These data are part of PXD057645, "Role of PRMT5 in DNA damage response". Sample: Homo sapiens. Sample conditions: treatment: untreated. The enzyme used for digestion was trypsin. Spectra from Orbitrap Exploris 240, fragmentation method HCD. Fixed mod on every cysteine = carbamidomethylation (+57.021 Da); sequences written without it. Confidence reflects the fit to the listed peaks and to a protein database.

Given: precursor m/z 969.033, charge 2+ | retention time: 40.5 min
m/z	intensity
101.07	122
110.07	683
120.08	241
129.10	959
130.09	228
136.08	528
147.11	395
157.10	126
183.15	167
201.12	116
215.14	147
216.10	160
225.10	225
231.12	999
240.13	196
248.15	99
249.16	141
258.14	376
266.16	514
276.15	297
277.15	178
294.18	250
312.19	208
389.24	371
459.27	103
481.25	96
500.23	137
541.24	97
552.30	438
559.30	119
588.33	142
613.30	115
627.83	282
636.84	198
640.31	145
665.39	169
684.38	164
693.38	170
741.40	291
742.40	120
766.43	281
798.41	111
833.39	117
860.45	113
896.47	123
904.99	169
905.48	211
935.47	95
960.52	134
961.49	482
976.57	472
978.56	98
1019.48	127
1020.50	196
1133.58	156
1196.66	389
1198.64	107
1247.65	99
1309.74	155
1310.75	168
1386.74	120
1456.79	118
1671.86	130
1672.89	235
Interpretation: KHSQFIGYPITLYLEK
Conf.: tentative
Lower-ranked matches: KHSQFLGYPITLYLEK [tentative]
I/L variants: identical fragment masses.
Matched peaks (top candidate): y1-H2O = 129.10 | immonium H = 110.07 | immonium Y = 136.08 | b2 = 266.16 | b8 = 961.49 | y8 = 976.57 | y4 = 552.30 | y1 = 147.11 | y10 = 1196.66 | y2-H2O = 258.14 | y3 = 389.24 | y2 = 276.15 | b6 = 741.40 | b11-H2O++ = 627.83 | y6 = 766.43 | int(PIT-H2O) = 294.18 | immonium F = 120.08 | y1-NH3 = 130.09 | int(HS) = 225.10 | int(PIT) = 312.19 | b11++ = 636.84 | int(LY) = 277.15 | b12++ = 693.38 | y15++ = 904.99 | y5 = 665.39 | b12-H2O++ = 684.38 | int(SQ) = 216.10 | y11 = 1309.74 | int(IT) = 215.14 | int(LY-CO) = 249.16 | int(HSQF) = 500.23 | precursor-NH3++ = 960.52 | y15-NH3++ = 896.47 | immonium Q = 101.07 | b2-H2O = 248.15 | b4 = 481.25